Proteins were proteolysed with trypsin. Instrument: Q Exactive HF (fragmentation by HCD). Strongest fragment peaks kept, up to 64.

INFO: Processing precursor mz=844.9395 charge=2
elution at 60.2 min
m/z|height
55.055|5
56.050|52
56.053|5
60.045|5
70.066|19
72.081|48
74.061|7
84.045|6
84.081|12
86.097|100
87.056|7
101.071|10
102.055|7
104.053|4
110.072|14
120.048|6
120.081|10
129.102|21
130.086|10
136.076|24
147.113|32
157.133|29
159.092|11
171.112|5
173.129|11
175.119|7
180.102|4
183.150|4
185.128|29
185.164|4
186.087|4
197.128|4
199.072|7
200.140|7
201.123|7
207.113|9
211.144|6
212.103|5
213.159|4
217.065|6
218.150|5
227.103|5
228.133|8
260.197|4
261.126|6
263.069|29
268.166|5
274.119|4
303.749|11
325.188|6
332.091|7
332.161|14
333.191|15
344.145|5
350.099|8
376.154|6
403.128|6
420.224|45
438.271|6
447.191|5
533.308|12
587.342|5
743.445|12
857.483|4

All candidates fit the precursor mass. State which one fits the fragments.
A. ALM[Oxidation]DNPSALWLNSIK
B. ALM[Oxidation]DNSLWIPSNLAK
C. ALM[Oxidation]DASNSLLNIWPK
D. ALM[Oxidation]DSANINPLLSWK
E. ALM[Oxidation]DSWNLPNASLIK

Choice D, ALM[Oxidation]DSANINPLLSWK.

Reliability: 99%
Matched peaks:
- 147.113: y1
- 333.191: y2
- 420.224: y3
- 533.308: y4
- 743.445: y6
- 857.483: y7
- 185.128: b2
- 332.161: b3
- 447.191: b4
- 129.102: y1-H2O
- 130.086: y1-NH3
- 268.166: b3-CH4SO
- 157.133: a2
- 173.129: internal LS-CO
- 183.150: internal PL-CO
- 186.087: internal AN
- 200.140: internal NI-CO
- 201.123: internal LS
- 211.144: internal PL
- 212.103: internal NP
- 228.133: internal NI
- 261.126: internal LM[Oxidation]
- 263.069: internal M[Oxidation]D
- 274.119: internal SW
- 325.188: internal INP
- 332.091: internal M[Oxidation]DS-H2O
- 350.099: internal M[Oxidation]DS
- 376.154: internal LM[Oxidation]D
- 438.271: internal INPL
- 60.045: imm. S
- 70.066: imm. P
- 84.081: imm. K-NH3
- 86.097: imm. L/I
- 87.056: imm. N
- 104.053: imm. M
- 159.092: imm. W